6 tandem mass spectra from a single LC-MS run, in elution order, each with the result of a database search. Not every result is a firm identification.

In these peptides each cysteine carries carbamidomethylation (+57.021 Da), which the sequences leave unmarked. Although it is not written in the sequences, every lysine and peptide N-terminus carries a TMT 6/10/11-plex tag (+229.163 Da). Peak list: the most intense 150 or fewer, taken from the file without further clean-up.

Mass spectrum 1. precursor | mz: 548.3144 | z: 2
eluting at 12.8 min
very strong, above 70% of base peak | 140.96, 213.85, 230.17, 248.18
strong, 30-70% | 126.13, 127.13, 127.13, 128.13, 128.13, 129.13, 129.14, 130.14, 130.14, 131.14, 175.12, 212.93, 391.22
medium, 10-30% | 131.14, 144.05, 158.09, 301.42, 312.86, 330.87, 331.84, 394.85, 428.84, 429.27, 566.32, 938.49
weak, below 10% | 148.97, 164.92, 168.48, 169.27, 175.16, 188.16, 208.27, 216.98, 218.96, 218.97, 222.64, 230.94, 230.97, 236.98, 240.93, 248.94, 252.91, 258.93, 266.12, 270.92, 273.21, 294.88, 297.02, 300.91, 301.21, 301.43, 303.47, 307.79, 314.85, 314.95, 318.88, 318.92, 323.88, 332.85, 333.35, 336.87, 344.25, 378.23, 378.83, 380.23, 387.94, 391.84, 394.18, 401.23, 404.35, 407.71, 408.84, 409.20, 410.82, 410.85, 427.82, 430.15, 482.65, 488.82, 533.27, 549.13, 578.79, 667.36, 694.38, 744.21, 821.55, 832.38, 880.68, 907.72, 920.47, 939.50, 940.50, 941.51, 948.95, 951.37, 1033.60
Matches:
1. AQHQLNR (prob. 50%)
Annotated peaks: 175.12 is y1 +R; 667.36 is y5; 301.21 is b1 +A; 429.27 is b2 +Q; 566.32 is b3 +H; 694.38 is b4 +Q; 158.09 is y1-NH3; 273.21 is a1; 230.17 is intact tag; 126.13 is reporter ion; 127.13 is reporter ion; 127.13 is reporter ion; 128.13 is reporter ion; 128.13 is reporter ion; 129.13 is reporter ion; 129.14 is reporter ion; 130.14 is reporter ion; 130.14 is reporter ion; 131.14 is reporter ion; 131.14 is reporter ion

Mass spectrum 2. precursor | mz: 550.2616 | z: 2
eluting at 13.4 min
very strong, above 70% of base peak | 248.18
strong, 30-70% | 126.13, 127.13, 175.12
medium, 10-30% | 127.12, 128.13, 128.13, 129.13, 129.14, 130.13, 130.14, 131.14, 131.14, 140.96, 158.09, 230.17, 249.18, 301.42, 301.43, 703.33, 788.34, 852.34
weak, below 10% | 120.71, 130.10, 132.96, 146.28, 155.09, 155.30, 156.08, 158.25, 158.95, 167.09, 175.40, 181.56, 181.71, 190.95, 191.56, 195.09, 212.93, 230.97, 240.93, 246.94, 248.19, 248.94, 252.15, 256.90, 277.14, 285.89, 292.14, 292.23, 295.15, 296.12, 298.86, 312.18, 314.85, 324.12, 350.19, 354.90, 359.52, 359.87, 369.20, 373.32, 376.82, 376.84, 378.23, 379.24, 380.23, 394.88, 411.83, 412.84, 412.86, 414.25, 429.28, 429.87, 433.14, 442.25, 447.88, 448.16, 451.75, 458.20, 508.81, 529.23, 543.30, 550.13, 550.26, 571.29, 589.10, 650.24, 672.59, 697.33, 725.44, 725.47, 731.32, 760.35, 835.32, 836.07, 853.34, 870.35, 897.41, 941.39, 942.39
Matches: unassigned

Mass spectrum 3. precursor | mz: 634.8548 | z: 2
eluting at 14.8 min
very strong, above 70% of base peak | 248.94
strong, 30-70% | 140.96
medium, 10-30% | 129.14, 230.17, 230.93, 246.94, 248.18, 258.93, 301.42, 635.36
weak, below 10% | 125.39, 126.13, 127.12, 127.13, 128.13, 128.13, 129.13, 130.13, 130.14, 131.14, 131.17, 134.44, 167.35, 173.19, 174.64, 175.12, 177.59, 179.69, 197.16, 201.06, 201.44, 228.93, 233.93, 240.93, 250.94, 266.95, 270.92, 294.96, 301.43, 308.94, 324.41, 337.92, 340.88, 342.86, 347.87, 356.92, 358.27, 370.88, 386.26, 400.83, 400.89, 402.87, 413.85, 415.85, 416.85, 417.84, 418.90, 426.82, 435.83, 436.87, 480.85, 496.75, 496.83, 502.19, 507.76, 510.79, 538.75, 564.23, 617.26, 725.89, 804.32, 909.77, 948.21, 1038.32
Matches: no confident match

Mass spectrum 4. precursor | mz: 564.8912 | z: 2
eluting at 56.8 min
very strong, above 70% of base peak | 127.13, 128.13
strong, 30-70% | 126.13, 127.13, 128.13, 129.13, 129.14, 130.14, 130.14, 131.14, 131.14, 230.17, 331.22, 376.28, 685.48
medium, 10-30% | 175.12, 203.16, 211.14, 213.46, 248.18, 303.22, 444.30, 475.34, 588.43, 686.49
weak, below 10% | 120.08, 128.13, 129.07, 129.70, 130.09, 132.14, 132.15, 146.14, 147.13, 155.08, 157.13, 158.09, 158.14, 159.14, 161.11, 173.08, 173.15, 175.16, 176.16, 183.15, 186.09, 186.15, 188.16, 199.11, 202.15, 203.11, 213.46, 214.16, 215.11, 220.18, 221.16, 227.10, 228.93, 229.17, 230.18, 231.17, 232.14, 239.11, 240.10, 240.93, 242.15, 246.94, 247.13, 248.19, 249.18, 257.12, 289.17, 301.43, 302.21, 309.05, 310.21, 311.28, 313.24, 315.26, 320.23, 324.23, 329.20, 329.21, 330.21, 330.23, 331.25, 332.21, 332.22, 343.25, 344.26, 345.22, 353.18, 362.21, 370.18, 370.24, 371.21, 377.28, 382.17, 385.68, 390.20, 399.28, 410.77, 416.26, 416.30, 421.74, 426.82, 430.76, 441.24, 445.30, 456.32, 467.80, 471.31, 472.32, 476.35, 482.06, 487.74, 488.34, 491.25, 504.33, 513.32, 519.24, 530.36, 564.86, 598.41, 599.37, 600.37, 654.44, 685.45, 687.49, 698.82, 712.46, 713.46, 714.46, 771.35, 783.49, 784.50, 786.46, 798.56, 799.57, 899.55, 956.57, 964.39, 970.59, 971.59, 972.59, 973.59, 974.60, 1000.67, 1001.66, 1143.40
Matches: unidentified

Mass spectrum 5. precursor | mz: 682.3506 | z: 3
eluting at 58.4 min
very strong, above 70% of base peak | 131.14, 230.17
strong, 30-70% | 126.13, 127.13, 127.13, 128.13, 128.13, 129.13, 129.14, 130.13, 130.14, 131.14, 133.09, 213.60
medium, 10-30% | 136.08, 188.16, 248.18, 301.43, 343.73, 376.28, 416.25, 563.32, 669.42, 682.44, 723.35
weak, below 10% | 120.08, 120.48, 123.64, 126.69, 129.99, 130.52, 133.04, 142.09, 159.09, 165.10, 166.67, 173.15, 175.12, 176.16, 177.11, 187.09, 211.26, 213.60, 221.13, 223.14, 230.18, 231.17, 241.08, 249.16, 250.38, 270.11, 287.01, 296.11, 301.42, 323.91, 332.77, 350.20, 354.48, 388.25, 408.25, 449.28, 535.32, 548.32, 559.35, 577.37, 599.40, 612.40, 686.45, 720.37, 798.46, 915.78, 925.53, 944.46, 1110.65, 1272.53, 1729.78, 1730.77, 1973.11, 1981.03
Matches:
1. WFCYSQEEGPRK (prob. 90%)
Precursor mass error: +2.8 ppm
Annotated peaks: 376.28 is y1 +K; 686.45 is y4 +GPR; 343.73 is y4++; 408.25 is y5++ +E; 416.25 is b1 +W; 563.32 is b2 +F; 723.35 is b3 +C; 612.40 is y3-NH3; 669.42 is y4-NH3; 798.46 is y5-NH3; 388.25 is a1; 535.32 is a2; 120.08 is imm(F); 133.04 is imm(C(cam)); 136.08 is imm(Y); 159.09 is imm(W); 230.17 is intact tag; 126.13 is reporter ion; 127.13 is reporter ion; 127.13 is reporter ion; 128.13 is reporter ion; 128.13 is reporter ion; 129.13 is reporter ion; 129.14 is reporter ion; 130.13 is reporter ion; 130.14 is reporter ion; 131.14 is reporter ion; 131.14 is reporter ion; 231.17 is intact tag isotope

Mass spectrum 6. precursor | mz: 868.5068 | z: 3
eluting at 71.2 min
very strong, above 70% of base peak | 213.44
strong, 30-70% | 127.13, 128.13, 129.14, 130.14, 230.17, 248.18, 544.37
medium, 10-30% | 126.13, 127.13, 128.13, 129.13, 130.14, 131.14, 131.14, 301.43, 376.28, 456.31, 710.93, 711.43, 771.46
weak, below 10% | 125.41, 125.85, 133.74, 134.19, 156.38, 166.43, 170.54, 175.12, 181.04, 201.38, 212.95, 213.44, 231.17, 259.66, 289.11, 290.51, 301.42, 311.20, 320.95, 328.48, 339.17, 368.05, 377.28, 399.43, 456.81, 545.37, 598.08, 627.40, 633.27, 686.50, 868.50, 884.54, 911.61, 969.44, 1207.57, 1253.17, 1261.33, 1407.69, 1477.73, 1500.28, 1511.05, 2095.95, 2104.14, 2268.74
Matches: no peptide assigned

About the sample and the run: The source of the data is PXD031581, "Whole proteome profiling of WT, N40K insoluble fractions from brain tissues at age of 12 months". The biological material was derived from Mus musculus. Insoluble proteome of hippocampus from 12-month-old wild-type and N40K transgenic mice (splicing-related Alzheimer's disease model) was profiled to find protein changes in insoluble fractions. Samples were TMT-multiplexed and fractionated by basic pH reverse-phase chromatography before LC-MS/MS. Sample details: run type: fraction series; material: hippocampus; time: 12 months of age; extract: RIPA-insoluble fraction (8 M urea, 2% SDS); tmt mix: wild type and N40K transgenic; fraction: 25. Proteins were digested with trypsin. Fragment spectra were generated by HCD and measured on Q Exactive HF.